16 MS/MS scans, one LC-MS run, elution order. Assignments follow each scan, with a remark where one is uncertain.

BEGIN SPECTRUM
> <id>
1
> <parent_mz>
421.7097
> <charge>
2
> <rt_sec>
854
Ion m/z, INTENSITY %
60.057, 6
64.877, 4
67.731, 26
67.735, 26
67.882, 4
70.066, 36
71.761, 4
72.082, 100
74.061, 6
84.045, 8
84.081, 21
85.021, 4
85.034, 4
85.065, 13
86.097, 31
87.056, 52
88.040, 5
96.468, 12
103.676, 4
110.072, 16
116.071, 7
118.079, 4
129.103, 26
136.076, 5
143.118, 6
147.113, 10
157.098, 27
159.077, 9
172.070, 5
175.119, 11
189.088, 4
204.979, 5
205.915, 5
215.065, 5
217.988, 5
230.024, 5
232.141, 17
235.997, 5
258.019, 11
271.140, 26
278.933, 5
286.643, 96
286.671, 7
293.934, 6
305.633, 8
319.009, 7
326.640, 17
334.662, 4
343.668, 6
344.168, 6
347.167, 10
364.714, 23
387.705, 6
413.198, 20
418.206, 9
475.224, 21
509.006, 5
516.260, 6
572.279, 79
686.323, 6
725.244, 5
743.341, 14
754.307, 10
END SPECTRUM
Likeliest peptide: VGNPGAN[Deamidated]GR 99%
Molecular formula: C33H55N13O13
Observed mass: 841.405 Da
Interpreted peaks:
y1 175.119
y2 232.141
y3 347.167
y4 418.206
y5 475.224
y6 572.279
y6^2 286.643
y7 686.323
y7^2 343.668
y8 743.341
b2 157.098
b3 271.140
a2 129.103
parent-NH3^2 413.198
GN internal 172.070
imm(P) 70.066
imm(V) 72.082
imm(N) 87.056

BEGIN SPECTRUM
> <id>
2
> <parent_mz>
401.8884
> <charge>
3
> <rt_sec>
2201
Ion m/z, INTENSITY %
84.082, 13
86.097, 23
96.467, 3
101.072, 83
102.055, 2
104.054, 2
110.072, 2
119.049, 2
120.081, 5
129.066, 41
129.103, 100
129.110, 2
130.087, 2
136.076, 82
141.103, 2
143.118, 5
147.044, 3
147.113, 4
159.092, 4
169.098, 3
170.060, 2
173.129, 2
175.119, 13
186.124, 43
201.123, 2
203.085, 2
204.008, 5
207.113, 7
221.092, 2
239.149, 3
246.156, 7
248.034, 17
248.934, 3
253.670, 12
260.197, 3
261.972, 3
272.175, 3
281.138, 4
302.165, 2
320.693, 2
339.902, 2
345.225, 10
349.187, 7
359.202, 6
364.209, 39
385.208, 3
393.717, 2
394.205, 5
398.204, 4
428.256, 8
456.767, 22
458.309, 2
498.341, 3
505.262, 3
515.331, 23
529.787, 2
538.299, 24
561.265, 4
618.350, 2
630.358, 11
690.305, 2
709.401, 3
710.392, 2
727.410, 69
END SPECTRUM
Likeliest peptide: GAYGKPN[Deamidated]GLVAR 99%
Molecular formula: C53H86N16O16
Observed mass: 1202.643 Da
Interpreted peaks:
y1 175.119
y2 246.156
y3 345.225
y4 458.309
y5 515.331
y6 630.358
y7 727.410
y7^2 364.209
y8^2 428.256
y9^2 456.767
y10^2 538.299
y10^3 359.202
b2 129.066
y10-NH3^2 529.787
a2 101.072
GK internal 186.124
YG internal 221.092
YGK internal 349.187
N[Deamidated]GLV internal 385.208
GKPN[Deamidated] internal 398.204
imm(K-NH3) 84.082
imm(L/I) 86.097
imm(Y) 136.076

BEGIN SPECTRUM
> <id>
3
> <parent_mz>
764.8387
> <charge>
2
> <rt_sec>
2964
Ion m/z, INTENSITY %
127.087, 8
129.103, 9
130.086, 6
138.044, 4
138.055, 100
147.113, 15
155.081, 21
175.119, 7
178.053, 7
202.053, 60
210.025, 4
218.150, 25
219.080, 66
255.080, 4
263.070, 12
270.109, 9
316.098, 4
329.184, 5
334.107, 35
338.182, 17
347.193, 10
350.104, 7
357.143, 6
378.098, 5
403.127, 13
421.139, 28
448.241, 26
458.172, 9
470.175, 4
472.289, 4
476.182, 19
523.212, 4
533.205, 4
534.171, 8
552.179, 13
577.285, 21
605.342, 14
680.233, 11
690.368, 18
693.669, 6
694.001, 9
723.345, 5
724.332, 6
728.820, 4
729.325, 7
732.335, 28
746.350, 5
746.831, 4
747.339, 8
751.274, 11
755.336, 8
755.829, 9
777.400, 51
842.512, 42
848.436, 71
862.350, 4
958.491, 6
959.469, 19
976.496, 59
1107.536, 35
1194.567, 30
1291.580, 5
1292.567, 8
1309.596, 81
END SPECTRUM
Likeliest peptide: AM[Oxidation]DSMQASLETEAK as its M+1 isotope 99%
Molecular formula: C60H102N16O26S2
Observed mass: 1527.663 Da (M+1 peak)
Interpreted peaks:
y1 147.113
y2 218.150
y3 347.193
y4 448.241
y5 577.285
y6 690.368
y7 777.400
y8 848.436
y9 976.496
y10 1107.536
y11 1194.567
y12 1309.596
y13^2 728.820
b2 219.080
b3 334.107
b4 421.139
b5 552.179
b6 680.233
b7 751.274
y1-H2O 129.103
y1-NH3 130.086
y3-H2O 329.184
y9-H2O 958.491
y9-NH3 959.469
y12-H2O 1291.580
y12-NH3 1292.567
b2-CH4SO 155.081
b3-CH4SO 270.109
b3-H2O 316.098
b4-CH4SO 357.143
b4-H2O 403.127
b5-H2O 534.171
parent-CH4SO^2 732.335
parent-H2O^2 755.336
parent-NH3^2 755.829
M[Oxidation]D internal 263.070
M[Oxidation]DS internal 350.104
y13^2 13C 729.325

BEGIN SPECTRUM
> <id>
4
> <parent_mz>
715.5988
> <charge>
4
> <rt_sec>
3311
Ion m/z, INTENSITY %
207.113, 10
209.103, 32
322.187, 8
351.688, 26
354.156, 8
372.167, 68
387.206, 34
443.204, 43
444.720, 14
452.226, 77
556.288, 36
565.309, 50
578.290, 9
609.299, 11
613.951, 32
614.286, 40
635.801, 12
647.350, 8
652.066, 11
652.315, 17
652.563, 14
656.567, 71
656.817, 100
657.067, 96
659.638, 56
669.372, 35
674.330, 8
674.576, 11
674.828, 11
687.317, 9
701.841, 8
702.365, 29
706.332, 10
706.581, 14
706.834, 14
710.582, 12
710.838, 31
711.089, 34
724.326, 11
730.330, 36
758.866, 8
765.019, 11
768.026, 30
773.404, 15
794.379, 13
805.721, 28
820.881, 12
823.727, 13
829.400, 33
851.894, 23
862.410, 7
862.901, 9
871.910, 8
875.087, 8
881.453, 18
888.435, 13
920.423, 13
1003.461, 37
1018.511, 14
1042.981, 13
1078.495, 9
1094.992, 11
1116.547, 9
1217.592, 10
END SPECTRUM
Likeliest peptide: YAHAILPDHHDANGQTIDDAHIGYGR as its M+2 isotope 90%
Molecular formula: C124H181N39O40
Observed mass: 2858.366 Da (M+2 peak)
Interpreted peaks:
y4 452.226
y5 565.309
y6 702.365
y6^2 351.688
y7 773.404
y7^2 387.206
y8 888.435
y8^2 444.720
y9 1003.461
y10 1116.547
y11 1217.592
y11^2 609.299
y13^2 701.841
y14^2 758.866
y15^2 794.379
y16^2 851.894
y17^2 920.423
y17^3 613.951
y18^3 659.638
y20^2 1094.992
y20^3 730.330
y21^3 768.026
y22^3 805.721
y23^3 829.400
y24^3 875.087
y24^4 656.567
y25^4 674.330
b3 372.167
b4 443.204
b5 556.288
b6 669.372
b8 881.453
b9 1018.511
b10^2 578.290
b11^2 635.801
b15^2 820.881
b19^2 1042.981
b20^2 1078.495
b21^3 765.019
b3-H2O 354.156
b16-H2O^2 862.410
b16-NH3^2 862.901
a2 207.113
parent-H2O^4 710.582
parent-NH3^4 710.838
AH internal 209.103
HAI internal 322.187
y17^3 13C 614.286
y24^4 13C 656.817
y24^4 13C2 657.067
y25^4 13C 674.576
y25^4 13C2 674.828
parent-NH3^4 13C 711.089

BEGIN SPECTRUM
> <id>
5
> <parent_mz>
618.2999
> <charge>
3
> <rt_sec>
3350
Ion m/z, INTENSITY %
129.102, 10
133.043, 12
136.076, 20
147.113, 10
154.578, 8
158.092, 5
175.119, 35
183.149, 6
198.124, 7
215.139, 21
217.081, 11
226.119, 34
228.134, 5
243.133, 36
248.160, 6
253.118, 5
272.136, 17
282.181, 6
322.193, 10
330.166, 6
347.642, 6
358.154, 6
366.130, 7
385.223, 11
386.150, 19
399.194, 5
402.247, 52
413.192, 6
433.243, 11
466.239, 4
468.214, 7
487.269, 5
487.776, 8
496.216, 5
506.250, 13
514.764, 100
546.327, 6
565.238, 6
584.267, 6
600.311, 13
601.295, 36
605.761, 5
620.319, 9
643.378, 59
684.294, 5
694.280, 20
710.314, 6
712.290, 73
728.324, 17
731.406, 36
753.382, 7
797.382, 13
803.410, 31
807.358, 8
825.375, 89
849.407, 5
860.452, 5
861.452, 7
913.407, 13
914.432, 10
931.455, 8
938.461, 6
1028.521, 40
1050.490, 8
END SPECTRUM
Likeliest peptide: [Acetyl]-HSQTSEIPQC[Carbamidomethyl]PLGQTK 60%
Observed mass: 1851.878 Da
Interpreted peaks:
y1 147.113
y2 248.160
y4 433.243
y5 546.327
y6 643.378
y6^2 322.193
y7 803.410
y8^2 466.239
y9 1028.521
y9^2 514.764
b4 496.216
b6 712.290
b7 825.375
b7^2 413.192
b9 1050.490
b10^2 605.761
y1-H2O 129.102
y9-NH3^2 506.250
b5-H2O 565.238
b6-H2O 694.280
b6-H2O^2 347.642
b7-H2O 807.358
a6 684.294
a7 797.382
PQ-CO internal 198.124
EI-CO internal 215.139
SE internal 217.081
PQ internal 226.119
EI internal 243.133
SEI internal 330.166
PQC[Carbamidomethyl] internal 386.150
imm(C(cam)) 133.043

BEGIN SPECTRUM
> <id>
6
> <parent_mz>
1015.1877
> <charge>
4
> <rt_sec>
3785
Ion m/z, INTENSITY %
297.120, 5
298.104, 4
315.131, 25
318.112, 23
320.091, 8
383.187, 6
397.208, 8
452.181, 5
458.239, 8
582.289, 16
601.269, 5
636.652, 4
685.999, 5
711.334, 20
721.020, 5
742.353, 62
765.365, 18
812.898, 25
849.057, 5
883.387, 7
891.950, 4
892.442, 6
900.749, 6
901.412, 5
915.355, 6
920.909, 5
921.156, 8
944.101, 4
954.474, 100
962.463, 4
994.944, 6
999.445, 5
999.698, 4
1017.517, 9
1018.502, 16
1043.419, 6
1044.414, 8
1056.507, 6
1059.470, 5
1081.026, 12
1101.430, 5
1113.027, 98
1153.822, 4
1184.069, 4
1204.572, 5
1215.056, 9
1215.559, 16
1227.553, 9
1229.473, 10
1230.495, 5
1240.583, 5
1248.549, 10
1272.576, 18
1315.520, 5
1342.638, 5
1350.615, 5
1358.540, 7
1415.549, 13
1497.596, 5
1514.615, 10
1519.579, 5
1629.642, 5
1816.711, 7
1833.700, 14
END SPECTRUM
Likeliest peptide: unassigned
Observed mass: 4056.722 Da

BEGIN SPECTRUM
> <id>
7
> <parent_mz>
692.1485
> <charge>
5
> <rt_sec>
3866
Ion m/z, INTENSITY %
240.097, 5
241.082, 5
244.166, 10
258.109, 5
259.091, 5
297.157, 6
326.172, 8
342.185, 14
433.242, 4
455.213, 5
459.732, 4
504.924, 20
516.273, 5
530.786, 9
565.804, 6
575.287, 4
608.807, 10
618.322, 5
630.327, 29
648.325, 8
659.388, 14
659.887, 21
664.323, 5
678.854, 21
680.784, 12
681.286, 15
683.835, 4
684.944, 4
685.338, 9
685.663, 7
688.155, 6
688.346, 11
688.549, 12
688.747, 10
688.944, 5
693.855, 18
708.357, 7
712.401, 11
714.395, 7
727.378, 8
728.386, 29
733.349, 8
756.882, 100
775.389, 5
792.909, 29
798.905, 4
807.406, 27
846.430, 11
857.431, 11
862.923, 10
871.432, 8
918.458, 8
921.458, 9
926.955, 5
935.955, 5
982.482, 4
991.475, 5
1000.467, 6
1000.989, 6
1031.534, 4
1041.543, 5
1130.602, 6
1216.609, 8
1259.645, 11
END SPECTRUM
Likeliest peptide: MPLPDQVHIVEPVEEQTPAQPHSEHKQEPK as its M+2 isotope 98%
Molecular formula: C151H236N42O49S
Observed mass: 3455.706 Da (M+2 peak)
Interpreted peaks:
y2 244.166
y10 1216.609
y10^2 608.807
y12^2 708.357
y13^2 756.882
y13^3 504.924
y14^2 807.406
y15^2 871.432
y16^2 935.955
y22^3 846.430
b3 342.185
b8 918.458
b8^2 459.732
b9 1031.534
b9^2 516.273
b10 1130.602
b10^2 565.804
b11 1259.645
b11^2 630.327
b12^2 678.854
b13^2 728.386
b14^2 792.909
b15^2 857.431
b16^2 921.458
y15-NH3^2 862.923
y16-H2O^2 926.955
y17-H2O^2 991.475
parent-NH3^5 688.346
EQ-H2O internal 240.097
EE-H2O internal 241.082
EQ internal 258.109
EE internal 259.091
PAQ internal 297.157
LPD internal 326.172
EPVE internal 455.213
parent-NH3^5 13C 688.549
parent-NH3^5 13C2 688.747
parent-NH3^5 13C3 688.944

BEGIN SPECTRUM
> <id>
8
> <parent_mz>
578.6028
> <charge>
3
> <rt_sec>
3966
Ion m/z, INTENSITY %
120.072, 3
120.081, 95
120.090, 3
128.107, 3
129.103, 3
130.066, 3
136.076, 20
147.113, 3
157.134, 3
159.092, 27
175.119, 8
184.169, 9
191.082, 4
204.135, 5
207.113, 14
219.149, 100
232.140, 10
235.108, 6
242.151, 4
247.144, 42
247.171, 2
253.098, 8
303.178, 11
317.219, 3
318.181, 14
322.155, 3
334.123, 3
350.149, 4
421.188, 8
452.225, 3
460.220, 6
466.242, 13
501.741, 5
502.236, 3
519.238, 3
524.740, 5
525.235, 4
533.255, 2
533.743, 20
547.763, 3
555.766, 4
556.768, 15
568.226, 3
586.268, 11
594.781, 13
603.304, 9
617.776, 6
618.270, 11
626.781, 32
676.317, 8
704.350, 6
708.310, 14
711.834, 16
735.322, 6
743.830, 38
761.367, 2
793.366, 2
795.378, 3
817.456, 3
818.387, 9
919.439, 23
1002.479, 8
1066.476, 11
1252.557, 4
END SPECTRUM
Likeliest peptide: FVAYWM[Oxidation]TNTHYAGR as its M+1 isotope 99%
Molecular formula: C80H109N21O21S
Observed mass: 1732.787 Da (M+1 peak)
Interpreted peaks:
y1 175.119
y2 232.140
y3 303.178
y4 466.242
y5 603.304
y6 704.350
y7 818.387
y8 919.439
y8^2 460.220
y9 1066.476
y9^2 533.743
y10 1252.557
y10^2 626.781
y11^2 708.310
y12^2 743.830
y13^2 793.366
b2 247.144
b3 318.181
y5-NH3 586.268
y9-CH4SO 1002.479
y9-CH4SO^2 501.741
y9-H2O^2 524.740
y10-CH4SO^2 594.781
y10-H2O^2 617.776
y10-NH3^2 618.270
y11-CH4SO^2 676.317
y12-CH4SO^2 711.834
y12-NH3^2 735.322
y13-CH4SO^2 761.367
a2 219.149
AY-CO internal 207.113
AY internal 235.108
YW-CO internal 322.155
WM[Oxidation] internal 334.123
YW internal 350.149
AYW internal 421.188
AYWM[Oxidation] internal 568.226
imm(F) 120.081
imm(Y) 136.076
imm(W) 159.092

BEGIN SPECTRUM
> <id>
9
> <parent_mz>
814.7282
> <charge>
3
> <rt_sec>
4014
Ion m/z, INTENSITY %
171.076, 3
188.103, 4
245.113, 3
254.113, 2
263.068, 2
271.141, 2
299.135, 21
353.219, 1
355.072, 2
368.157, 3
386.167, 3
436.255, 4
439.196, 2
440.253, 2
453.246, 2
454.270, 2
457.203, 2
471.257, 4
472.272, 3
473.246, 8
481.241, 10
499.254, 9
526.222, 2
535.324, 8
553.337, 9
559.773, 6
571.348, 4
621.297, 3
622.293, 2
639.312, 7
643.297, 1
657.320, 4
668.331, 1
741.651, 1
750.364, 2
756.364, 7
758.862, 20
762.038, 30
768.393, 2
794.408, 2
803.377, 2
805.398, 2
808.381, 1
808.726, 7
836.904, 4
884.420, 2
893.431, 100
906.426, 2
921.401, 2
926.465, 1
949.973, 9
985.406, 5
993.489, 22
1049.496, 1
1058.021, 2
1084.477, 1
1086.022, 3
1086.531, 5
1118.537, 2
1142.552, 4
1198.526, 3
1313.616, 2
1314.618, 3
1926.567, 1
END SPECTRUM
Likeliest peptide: GTP[Oxidation]GQSIP[Oxidation]GVP[Oxidation]GLDGRP[Oxidation]GFDGAP[Oxidation]GR 40%
Observed mass: 2441.163 Da
Interpreted peaks:
y5 473.246
y11 1118.537
y11^2 559.773
y15^2 758.862
y17^2 836.904
y18^2 893.431
y19^2 949.973
y20^2 993.489
y22^2 1086.022
y23^2 1142.552
y23^3 762.038
b5 457.203
b7 657.320
b10 926.465
b22^2 1049.496
y18-H2O^2 884.420
b3-H2O 254.113
b5-H2O 439.196
b6-H2O 526.222
b7-H2O 639.312
parent-H2O^3 808.726
P[Oxidation]G internal 171.076
P[Oxidation]GQ internal 299.135
P[Oxidation]GQS internal 386.167
P[Oxidation]GQSI internal 499.254
y22^2 13C 1086.531

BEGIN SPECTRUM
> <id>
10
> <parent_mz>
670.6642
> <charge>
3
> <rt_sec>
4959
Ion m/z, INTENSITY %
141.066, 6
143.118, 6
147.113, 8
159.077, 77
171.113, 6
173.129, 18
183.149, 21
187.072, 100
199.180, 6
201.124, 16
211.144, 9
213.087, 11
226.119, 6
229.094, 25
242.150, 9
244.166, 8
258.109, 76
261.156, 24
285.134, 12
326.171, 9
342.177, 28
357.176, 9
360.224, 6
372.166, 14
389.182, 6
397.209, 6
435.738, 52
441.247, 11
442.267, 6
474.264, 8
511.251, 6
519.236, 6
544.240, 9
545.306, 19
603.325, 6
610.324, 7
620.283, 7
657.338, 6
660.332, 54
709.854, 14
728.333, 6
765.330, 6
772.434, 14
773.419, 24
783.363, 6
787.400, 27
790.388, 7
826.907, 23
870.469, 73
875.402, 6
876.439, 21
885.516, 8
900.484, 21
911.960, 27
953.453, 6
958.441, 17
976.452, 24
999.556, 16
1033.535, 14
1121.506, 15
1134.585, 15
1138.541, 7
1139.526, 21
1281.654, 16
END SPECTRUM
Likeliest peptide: DAAVSFHFTYPIDANVNK as its M+1 isotope 99%
Molecular formula: C92H133N23O28
Observed mass: 2008.971 Da (M+1 peak)
Interpreted peaks:
y1 147.113
y2 261.156
y3 360.224
y4 474.264
y5 545.306
y6 660.332
y7 773.419
y8 870.469
y8^2 435.738
y9 1033.535
y10 1134.585
y11 1281.654
y12^2 709.854
y14^2 826.907
y15^2 876.439
y16^2 911.960
b2 187.072
b3 258.109
b4 357.176
b7 728.333
b8 875.402
b9 976.452
b10 1139.526
b9-H2O 958.441
b10-H2O 1121.506
a2 159.077
AV-CO internal 143.118
AV internal 171.113
PI-CO internal 183.149
PI internal 211.144
AAV internal 242.150
FH internal 285.134
PID internal 326.171
SFH internal 372.166
PIDA internal 397.209
PIDAN internal 511.251
SFHF internal 519.236
PIDANV internal 610.324

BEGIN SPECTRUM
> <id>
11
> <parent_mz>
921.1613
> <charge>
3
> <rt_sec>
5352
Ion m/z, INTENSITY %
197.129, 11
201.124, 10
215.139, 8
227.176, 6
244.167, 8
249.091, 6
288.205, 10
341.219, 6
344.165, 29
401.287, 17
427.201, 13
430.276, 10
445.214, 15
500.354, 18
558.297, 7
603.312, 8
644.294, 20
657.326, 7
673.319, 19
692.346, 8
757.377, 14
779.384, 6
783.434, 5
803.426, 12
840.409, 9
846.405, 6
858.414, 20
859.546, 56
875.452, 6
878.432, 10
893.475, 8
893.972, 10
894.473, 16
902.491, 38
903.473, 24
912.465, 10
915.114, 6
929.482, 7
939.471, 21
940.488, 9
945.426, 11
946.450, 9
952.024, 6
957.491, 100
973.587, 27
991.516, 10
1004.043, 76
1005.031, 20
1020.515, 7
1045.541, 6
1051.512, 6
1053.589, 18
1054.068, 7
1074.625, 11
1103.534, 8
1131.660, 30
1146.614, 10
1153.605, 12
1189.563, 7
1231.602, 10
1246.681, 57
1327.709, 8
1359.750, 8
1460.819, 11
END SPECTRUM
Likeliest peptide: KEDDGVLTVPVM[Oxidation]TLDGTNPYVVILR as its M+1 isotope 95%
Molecular formula: C122H202N30O40S
Observed mass: 2760.462 Da (M+1 peak)
Interpreted peaks:
y2 288.205
y3 401.287
y4 500.354
y7 859.546
y7^2 430.276
y8 973.587
y9 1074.625
y10 1131.660
y11 1246.681
y12 1359.750
y13 1460.819
y16^2 902.491
y17^2 952.024
b6 644.294
b7 757.377
b8 858.414
b9 957.491
b11 1153.605
y16-H2O^2 893.475
y16-NH3^2 893.972
b8-H2O 840.409
b9-H2O 939.471
b13-H2O^2 692.346
VP internal 197.129
TV internal 201.124
LT internal 215.139
IL internal 227.176
M[Oxidation]T internal 249.091
PVM[Oxidation] internal 344.165
PVM[Oxidation]T internal 445.214
PVM[Oxidation]TL internal 558.297
y16-NH3^2 13C 894.473

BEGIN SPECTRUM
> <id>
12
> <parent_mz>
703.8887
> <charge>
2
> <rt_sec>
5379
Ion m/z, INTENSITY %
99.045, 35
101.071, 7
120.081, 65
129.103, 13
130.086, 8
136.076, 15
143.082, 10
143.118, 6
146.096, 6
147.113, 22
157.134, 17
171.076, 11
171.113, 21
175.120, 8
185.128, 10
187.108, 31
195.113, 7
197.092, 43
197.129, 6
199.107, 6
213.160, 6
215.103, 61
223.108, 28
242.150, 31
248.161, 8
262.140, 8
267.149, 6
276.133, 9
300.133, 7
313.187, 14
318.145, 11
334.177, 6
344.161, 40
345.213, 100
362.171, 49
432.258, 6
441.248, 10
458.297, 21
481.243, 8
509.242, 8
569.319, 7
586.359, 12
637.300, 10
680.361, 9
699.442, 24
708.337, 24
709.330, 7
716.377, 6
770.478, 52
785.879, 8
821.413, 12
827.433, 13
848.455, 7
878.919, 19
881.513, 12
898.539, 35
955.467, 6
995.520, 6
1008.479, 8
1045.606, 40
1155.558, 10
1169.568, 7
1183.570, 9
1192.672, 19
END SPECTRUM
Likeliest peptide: [Delta:H(2)C(2)]-TSFFQALQIPTK 90%
Observed mass: 1405.763 Da
Interpreted peaks:
y1 147.113
y2 248.161
y3 345.213
y4 458.297
y5 586.359
y6 699.442
y7 770.478
y8 898.539
y9 1045.606
y10 1192.672
b2 215.103
b3 362.171
b4 509.242
b5 637.300
b6 708.337
b7 821.413
y1-H2O 129.103
y1-NH3 130.086
y8-NH3 881.513
b2-H2O 197.092
b3-H2O 344.161
a2 187.108
a3 334.177
a4 481.243
AL-CO internal 157.134
PT-CO internal 171.113
AL internal 185.128
PT internal 199.107
LQ internal 242.150
FQ internal 276.133
QAL internal 313.187
QALQ internal 441.248
imm(Q) 101.071
imm(F) 120.081

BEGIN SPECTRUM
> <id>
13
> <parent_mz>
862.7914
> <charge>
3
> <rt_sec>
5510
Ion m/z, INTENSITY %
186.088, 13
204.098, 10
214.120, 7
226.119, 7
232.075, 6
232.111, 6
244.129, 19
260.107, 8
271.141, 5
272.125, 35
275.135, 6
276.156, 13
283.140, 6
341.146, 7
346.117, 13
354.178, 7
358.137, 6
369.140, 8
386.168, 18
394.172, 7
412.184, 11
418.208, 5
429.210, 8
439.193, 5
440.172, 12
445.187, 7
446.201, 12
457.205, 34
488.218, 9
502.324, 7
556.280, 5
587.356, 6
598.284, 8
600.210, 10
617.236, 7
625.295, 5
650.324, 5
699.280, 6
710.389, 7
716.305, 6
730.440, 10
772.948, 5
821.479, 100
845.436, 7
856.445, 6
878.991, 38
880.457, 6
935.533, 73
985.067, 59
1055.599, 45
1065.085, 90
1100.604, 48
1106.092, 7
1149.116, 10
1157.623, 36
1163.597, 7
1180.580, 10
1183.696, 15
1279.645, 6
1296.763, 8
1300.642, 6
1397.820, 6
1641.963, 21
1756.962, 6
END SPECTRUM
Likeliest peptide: DGVNAC[Carbamidomethyl]VIDPFTIKPLDVELIEK as its M+1 isotope 99%
Molecular formula: C116H189N27O37S
Observed mass: 2585.352 Da (M+1 peak)
Interpreted peaks:
y2 276.156
y4 502.324
y6 730.440
y9 1055.599
y10 1183.696
y12 1397.820
y13^2 772.948
y14 1641.963
y14^2 821.479
y15 1756.962
y15^2 878.991
y16^2 935.533
y17^2 985.067
y18^2 1065.085
y19^2 1100.604
y20^2 1157.623
b3 272.125
b4 386.168
b5 457.205
b6 617.236
b7 716.305
y20-NH3^2 1149.116
b4-NH3 369.140
b5-H2O 439.193
b6-NH3 600.210
b7-NH3 699.280
a3 244.129
a5 429.210
parent-H2O^3 856.445
NA internal 186.088
VN internal 214.120
AC[Carbamidomethyl] internal 232.075
C[Carbamidomethyl]V-CO internal 232.111
C[Carbamidomethyl]V internal 260.107
GVN internal 271.141
NAC[Carbamidomethyl] internal 346.117
VNAC[Carbamidomethyl] internal 445.187
C[Carbamidomethyl]VID internal 488.218
PFTIK internal 587.356

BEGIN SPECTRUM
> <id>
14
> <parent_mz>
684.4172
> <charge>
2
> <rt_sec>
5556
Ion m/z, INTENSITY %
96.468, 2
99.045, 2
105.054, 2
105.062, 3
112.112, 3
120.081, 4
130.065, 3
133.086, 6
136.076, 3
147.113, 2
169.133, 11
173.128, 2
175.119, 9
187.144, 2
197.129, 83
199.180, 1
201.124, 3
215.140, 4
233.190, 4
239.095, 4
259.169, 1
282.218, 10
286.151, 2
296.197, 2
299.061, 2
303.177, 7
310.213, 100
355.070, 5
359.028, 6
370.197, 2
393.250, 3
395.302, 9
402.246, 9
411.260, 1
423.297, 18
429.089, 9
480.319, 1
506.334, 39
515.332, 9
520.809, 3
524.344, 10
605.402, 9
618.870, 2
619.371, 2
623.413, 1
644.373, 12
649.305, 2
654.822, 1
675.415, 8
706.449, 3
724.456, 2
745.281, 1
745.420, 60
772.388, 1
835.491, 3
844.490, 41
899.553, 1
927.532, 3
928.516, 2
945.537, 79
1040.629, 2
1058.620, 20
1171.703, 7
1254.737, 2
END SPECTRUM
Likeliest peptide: [Delta:H(2)C(2)]-IGLLTVTEIVQR 85%
Observed mass: 1366.820 Da
Interpreted peaks:
y1 175.119
y2 303.177
y3 402.246
y4 515.332
y5 644.373
y6 745.420
y7 844.490
y8 945.537
y9 1058.620
y10 1171.703
b2 197.129
b3 310.213
b4 423.297
b5 524.344
b6 623.413
b7 724.456
y2-NH3 286.151
y8-H2O 927.532
y8-NH3 928.516
y9-H2O^2 520.809
b5-H2O 506.334
b6-H2O 605.402
b7-H2O 706.449
b8-H2O 835.491
a1 112.112
a2 169.133
a3 282.218
a4 395.302
parent-H2O^2 675.415
TV-CO internal 173.128
LT-CO internal 187.144
TV internal 201.124
LT internal 215.140

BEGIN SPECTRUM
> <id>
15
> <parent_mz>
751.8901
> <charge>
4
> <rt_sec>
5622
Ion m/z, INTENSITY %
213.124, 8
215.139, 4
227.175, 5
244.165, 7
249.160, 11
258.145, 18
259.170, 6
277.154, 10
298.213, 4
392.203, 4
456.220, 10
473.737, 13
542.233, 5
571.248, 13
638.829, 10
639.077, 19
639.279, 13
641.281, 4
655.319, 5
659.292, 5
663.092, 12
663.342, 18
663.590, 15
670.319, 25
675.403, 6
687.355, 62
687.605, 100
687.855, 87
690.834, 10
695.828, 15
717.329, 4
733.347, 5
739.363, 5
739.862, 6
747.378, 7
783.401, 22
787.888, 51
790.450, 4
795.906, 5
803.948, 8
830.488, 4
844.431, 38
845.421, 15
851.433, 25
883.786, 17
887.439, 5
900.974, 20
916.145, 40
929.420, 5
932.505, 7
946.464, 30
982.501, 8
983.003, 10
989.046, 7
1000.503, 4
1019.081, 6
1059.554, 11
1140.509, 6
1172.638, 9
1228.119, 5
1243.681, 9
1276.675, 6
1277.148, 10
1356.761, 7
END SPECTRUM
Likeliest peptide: TGVPPPPEAEC[Carbamidomethyl]YVHLLALIYLVDHGDK as its M+1 isotope 99%
Molecular formula: C138H211N33O40S
Observed mass: 3003.531 Da (M+1 peak)
Interpreted peaks:
y4 456.220
y5 571.248
y6 670.319
y7 783.401
y7^2 392.203
y8 946.464
y8^2 473.737
y9 1059.554
y10 1172.638
y11 1243.681
y12 1356.761
y14^2 803.948
y21^2 1228.119
y22^3 851.433
y23^3 883.786
y24^3 916.145
y24^4 687.355
b3 258.145
parent-NH3^4 747.378
LLA internal 298.213
y24^4 13C 687.605
y24^4 13C2 687.855

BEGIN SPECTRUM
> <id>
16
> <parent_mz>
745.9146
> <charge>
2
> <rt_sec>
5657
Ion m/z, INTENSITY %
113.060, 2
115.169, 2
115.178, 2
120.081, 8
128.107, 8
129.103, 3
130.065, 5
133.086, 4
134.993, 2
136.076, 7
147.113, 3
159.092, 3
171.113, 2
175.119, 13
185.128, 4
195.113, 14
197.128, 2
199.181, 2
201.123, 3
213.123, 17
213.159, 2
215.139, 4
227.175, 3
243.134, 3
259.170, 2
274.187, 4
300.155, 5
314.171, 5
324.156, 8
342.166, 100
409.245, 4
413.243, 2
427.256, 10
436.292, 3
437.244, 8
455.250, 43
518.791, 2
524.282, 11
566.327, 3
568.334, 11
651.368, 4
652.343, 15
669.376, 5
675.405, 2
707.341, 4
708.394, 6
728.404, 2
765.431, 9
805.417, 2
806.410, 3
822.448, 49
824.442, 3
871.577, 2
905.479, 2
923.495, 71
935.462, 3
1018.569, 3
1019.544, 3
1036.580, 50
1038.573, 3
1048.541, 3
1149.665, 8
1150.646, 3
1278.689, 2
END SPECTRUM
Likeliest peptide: [Acetyl]-LGEILTGLQSYVR 85%
Molecular formula: C67H111N17O21
Observed mass: 1489.815 Da
Interpreted peaks:
y1 175.119
y2 274.187
y4 524.282
y5 652.343
y6 765.431
y7 822.448
y8 923.495
y9 1036.580
y9^2 518.791
y10 1149.665
b2 213.123
b3 342.166
b4 455.250
b5 568.334
b6 669.376
y7-NH3 805.417
y8-H2O 905.479
y9-H2O 1018.569
y9-NH3 1019.544
y10-H2O^2 566.327
b2-H2O 195.113
b3-H2O 324.156
b6-H2O 651.368
b7-H2O 708.394
a1 128.107
a2 185.128
a3 314.171
a4 427.256
GL internal 171.113
LT-H2O internal 197.128
IL-CO internal 199.181
LT internal 215.139
IL internal 227.175
EI internal 243.134
GEI internal 300.155
imm(Y) 136.076

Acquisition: Species in the dataset: Caenorhabditis briggsae and Pristionchus pacificus. Experimental condition: material: whole animals (gravid adults); genotype: wild type; treatment: IgG control (rabbit IgG); time: adult; extract: immunoprecipitation. Protein digestion was performed with trypsin. Acquisition: HCD on Q Exactive Plus.